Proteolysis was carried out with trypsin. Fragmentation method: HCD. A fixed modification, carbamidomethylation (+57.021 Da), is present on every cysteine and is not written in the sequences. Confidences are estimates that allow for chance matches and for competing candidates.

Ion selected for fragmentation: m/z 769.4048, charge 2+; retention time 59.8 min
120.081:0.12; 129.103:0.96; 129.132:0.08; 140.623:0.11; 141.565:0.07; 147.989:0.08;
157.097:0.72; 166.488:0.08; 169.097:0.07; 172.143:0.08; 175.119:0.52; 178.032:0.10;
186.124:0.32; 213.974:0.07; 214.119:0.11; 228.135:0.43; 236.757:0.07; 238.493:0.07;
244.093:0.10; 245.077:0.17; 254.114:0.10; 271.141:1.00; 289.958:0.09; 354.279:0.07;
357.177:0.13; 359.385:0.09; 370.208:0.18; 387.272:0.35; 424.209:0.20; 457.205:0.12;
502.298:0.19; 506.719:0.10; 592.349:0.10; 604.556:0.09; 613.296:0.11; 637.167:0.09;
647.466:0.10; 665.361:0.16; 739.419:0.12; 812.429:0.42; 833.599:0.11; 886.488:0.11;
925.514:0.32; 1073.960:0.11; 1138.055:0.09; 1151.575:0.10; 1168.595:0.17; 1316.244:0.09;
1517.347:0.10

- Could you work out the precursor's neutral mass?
  From (m/z − 1.00728) × 2 we get 1536.795 Da.

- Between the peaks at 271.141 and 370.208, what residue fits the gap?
  The gap amounts to 99.067; the matching residue is valine (V) at residue mass 99.068.

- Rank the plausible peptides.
  (carb)-INVNEIFYDLVR, confident, 99%

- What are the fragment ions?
  b2: 271.141
a1: 129.103
b1: 157.097
y1: 175.119
y6: 812.429
y3: 387.272
int NV-CO: 186.124
y7: 925.514
y4: 502.298
b3: 370.208
y9: 1168.595
y5: 665.361
int NEI: 357.177
Imm-F: 120.081
int NVNE: 457.205
int NV: 214.119
b5: 613.296
int NE: 244.093
y9-NH3: 1151.575
b2-NH3: 254.114

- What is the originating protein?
  Ras-related protein Rap-1A (RAP1A, P62834), residues 152 to 163; number of other genes with the same peptide: 2.